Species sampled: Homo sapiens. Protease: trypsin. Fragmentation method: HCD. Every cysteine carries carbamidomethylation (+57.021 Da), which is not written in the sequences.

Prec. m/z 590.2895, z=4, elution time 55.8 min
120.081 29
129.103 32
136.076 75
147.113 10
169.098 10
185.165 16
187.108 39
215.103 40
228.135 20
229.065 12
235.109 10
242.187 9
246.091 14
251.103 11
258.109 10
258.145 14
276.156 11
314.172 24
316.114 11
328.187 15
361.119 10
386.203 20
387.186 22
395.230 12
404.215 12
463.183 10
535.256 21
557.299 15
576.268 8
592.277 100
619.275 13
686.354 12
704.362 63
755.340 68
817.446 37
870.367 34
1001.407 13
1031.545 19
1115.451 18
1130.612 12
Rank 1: LKAEDFIVDVINMDYGMQEK, confident
PTMs: none; Molecular formula: C104H164N24O34S2
What each peak is: 147.113 = y1; 276.156 = y2; 404.215 = y3; 535.256 = y4; 592.277 = y5; 755.340 = y6; 870.367 = y7; 1001.407 = y8; 1115.451 = y9; 242.187 = b2; 557.299 = b5; 704.362 = b6; 817.446 = b7; 1031.545 = b9; 1130.612 = b10; 129.103 = y1-H2O; 258.145 = y2-H2O; 386.203 = y3-H2O; 387.186 = y3-NH3; 686.354 = b6-H2O; 187.108 = int VD-CO; 215.103 = int VD; 228.135 = int IN; 246.091 = int NM; 258.109 = int QE; 314.172 = int VDV; 316.114 = int AED; 328.187 = int IVD; 361.119 = int NMD; 463.183 = int AEDF; 120.081 = imm F; 136.076 = imm Y